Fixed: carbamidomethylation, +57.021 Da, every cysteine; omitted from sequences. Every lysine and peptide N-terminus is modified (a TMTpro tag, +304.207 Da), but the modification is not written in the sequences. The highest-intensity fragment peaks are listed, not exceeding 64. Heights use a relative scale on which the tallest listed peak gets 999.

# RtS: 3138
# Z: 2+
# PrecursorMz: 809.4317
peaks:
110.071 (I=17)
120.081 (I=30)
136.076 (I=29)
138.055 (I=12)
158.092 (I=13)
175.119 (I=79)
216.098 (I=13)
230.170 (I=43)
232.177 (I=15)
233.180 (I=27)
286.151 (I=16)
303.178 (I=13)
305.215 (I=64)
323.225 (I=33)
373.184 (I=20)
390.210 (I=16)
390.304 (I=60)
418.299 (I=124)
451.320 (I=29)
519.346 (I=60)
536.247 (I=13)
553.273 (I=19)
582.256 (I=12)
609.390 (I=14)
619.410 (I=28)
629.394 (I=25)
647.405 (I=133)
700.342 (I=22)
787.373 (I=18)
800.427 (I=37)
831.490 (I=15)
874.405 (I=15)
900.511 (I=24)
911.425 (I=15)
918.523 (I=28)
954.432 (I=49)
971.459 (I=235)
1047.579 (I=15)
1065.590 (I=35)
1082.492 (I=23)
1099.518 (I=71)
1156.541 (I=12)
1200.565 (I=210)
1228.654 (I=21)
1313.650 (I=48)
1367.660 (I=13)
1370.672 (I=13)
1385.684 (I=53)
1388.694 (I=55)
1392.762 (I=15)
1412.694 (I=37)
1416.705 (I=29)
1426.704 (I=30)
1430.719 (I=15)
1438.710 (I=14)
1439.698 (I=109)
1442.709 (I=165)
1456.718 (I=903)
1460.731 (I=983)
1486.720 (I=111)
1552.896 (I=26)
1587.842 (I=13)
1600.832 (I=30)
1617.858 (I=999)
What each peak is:
y1 +R 175.12
y2 +Q 303.18
y3 +S 390.21
y4 +Y 553.27
y5 +F 700.34
y6 +S 787.37
y7 +S 874.41
y8 +P 971.46
y9 +Q 1099.52
y10 +T 1200.57
b1 +L 418.30
b2 +T 519.35
b3 +Q 647.41
b5 +PS 831.49
b6 +S 918.52
b7 +F 1065.59
b8 +Y 1228.65
y1-NH3 158.09
y2-NH3 286.15
y3-NH3 373.18
y4-NH3 536.25
y8-NH3 954.43
y9-NH3 1082.49
b3-H2O 629.39
b6-H2O 900.51
b7-H2O 1047.58
a1 390.30
a3 619.41
p-H2O++ 800.43
p 1617.86
PSSFY internal 582.26
immonium F 120.08
immonium Y 136.08
tag ion 305.22
Peptide: LTQPSSFYSQR
Probability: 99%
Close rivals: none found
Modified residues: only the fixed ones
Elemental formula: C66[13C]7H113N17[15N]2O22
Bonds covered: 10 of 10
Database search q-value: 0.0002
From protein: Mitochondrial inner membrane m-AAA protease component paraplegin (Spg7, Q7TT47)
Order taken from the database: none

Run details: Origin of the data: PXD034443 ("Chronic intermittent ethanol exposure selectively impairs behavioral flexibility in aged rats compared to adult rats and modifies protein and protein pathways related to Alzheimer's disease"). The sample analysed here came from Rattus norvegicus. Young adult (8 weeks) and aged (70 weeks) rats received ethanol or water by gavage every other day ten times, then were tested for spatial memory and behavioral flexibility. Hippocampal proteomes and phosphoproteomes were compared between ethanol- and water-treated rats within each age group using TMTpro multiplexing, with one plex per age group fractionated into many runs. Recorded for this sample: material: hippocampus; time: aged (70 weeks old at start); tmt mix: ethanol gavage and water gavage rats; fraction: 9. Enzyme: trypsin. Instrument for these spectra: Q Exactive HF.